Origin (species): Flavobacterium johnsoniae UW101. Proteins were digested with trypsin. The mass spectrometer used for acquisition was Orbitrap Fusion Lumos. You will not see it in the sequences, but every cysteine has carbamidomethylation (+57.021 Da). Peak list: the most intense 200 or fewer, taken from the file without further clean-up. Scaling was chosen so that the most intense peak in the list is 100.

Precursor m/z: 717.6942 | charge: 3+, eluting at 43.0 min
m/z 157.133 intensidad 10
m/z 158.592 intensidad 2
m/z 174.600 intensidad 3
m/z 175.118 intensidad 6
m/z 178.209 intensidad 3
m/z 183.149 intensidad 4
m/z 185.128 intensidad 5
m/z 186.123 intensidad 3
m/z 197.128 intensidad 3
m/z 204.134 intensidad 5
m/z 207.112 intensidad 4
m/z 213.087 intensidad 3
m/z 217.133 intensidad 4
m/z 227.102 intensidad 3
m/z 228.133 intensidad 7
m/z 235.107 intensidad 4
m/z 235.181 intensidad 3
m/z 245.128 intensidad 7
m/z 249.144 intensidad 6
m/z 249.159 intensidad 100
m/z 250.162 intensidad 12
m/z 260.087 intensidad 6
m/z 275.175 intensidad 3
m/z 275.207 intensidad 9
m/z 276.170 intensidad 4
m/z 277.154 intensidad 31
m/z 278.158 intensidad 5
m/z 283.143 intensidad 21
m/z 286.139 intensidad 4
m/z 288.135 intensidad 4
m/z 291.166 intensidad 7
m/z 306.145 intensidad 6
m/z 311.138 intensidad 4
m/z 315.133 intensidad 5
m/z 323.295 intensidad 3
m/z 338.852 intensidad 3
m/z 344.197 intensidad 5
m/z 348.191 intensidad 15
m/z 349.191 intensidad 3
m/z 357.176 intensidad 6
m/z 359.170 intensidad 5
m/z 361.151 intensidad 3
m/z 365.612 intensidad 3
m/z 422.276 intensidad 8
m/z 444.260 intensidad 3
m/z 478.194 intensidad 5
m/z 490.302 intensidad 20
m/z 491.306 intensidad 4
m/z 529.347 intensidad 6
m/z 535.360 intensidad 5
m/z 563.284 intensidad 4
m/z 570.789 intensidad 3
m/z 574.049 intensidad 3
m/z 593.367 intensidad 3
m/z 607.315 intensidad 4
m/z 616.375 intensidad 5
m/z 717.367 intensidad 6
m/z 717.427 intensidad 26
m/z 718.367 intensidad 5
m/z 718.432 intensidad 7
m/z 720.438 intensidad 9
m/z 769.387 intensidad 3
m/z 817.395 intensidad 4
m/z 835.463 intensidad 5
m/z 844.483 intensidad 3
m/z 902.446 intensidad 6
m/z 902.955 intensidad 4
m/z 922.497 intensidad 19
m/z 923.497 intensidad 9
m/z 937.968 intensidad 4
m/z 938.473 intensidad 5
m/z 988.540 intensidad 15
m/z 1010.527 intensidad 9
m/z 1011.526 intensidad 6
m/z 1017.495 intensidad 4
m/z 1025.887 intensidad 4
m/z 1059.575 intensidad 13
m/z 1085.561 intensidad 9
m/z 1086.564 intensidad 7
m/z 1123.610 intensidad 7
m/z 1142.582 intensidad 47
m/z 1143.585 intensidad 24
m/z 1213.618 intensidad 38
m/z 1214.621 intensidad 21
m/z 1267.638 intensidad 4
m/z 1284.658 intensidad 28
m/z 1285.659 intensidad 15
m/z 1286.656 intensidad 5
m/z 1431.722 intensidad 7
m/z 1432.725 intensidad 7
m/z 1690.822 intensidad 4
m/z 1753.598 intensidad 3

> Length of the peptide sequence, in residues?
The peptide has 20 residues.

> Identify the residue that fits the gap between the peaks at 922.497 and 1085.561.
That is a gap of 163.064, so it matches tyrosine (Y) (residue mass 163.063).

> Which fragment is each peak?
[(275.207, "y2"), (422.276, "y3"), (535.360, "y4"), (720.438, "y6"), (835.463, "y7"), (922.497, "y8"), (1085.561, "y9"), (1142.582, "y10"), (1213.618, "y11"), (607.315, "y11++"), (1284.658, "y12"), (1431.722, "y13"), (817.395, "y15++"), (902.446, "y17++"), (937.968, "y18++"), (277.154, "b2"), (348.191, "b3"), (563.284, "y10-NH3++"), (1267.638, "y12-NH3"), (249.159, "a2"), (157.133, "IA-CO internal"), (185.128, "IA internal"), (207.112, "SF-CO internal"), (235.107, "SF internal"), (260.087, "GDS internal"), (276.170, "FK internal"), (286.139, "LGD internal"), (288.135, "SFA-H2O internal"), (306.145, "SFA internal"), (357.176, "ALGD internal"), (250.162, "a2 M+1"), (278.158, "b2 M+1"), (349.191, "b3 M+1"), (902.955, "y17++ M+1"), (923.497, "y8 M+1"), (938.473, "y18++ M+1"), (1086.564, "y9 M+1"), (1143.585, "y10 M+1"), (1214.621, "y11 M+1"), (1285.659, "y12 M+1"), (1286.656, "y12 M+2"), (1432.725, "y13 M+1")]

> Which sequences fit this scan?
YIALGDSFAAGYSDNALFKK [almost certain, 99%]